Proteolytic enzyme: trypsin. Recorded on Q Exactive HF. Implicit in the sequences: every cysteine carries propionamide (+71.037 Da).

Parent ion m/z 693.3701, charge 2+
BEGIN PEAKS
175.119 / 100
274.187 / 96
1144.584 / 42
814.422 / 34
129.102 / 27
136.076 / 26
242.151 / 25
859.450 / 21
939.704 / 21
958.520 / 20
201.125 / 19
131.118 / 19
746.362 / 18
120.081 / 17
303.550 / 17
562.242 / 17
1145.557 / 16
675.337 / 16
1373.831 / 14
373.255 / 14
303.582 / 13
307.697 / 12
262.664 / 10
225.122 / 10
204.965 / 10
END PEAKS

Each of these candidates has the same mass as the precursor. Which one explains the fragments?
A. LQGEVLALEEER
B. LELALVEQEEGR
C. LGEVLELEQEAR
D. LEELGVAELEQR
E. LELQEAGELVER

Answer: A, LQGEVLALEEER. Ion types: b and y; matched: 8 for A, 1 for B, 1 for C, 1 for D and 1 for E.

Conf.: 99%
Ion assignments: 175.119 is y1, 225.122 is b2-NH3, 242.151 is b2, 562.242 is y4, 675.337 is y5, 746.362 is y6, 859.450 is y7, 958.520 is y8, 1144.584 is y10